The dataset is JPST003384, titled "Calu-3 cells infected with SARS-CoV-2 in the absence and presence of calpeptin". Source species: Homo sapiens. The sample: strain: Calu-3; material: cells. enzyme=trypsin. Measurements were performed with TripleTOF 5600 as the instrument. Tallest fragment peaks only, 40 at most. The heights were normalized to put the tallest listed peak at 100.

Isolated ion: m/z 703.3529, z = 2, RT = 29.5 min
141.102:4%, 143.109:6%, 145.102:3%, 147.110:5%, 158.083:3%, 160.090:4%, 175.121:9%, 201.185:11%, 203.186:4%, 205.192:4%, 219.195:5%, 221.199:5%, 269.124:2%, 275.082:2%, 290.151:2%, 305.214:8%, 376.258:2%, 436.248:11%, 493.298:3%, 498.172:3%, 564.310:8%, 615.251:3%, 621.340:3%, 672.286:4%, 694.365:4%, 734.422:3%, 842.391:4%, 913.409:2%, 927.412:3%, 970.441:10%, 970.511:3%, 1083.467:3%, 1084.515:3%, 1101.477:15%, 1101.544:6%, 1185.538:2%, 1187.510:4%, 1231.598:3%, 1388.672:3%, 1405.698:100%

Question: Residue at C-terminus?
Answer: The residue is arginine (R).

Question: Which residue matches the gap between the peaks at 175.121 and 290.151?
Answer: The step is 115.030; aspartate (D) has residue mass 115.027 and matches it.

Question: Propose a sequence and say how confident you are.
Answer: [+304.2054]-MGAGLGHGMDR
Assignment confidence: firm

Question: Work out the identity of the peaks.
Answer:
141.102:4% [unassigned], 143.109:6% [unassigned], 145.102:3% [unassigned], 147.110:5% [unassigned], 158.083:3% [unassigned], 160.090:4% [unassigned], 175.121:9% [y1], 201.185:11% [unassigned], 203.186:4% [unassigned], 205.192:4% [unassigned], 219.195:5% [unassigned], 221.199:5% [unassigned], 269.124:2% [unassigned], 275.082:2% [unassigned], 290.151:2% [y2], 305.214:8% [cleaved tag], 376.258:2% [unassigned], 436.248:11% [b1], 493.298:3% [unassigned], 498.172:3% [unassigned], 564.310:8% [b3], 615.251:3% [unassigned], 621.340:3% [b4], 672.286:4% [y6], 694.365:4% [unassigned], 734.422:3% [b5], 842.391:4% [y8], 913.409:2% [unassigned], 927.412:3% [unassigned], 970.441:10% [y10], 970.511:3% [unassigned], 1083.467:3% [unassigned], 1084.515:3% [unassigned], 1101.477:15% [unassigned], 1101.544:6% [unassigned], 1185.538:2% [unassigned], 1187.510:4% [unassigned], 1231.598:3% [b10], 1388.672:3% [unassigned], 1405.698:100% [prec]

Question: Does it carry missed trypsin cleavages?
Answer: Missed sites: 0.

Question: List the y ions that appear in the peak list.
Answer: y1, y2, y6, y8 and y10.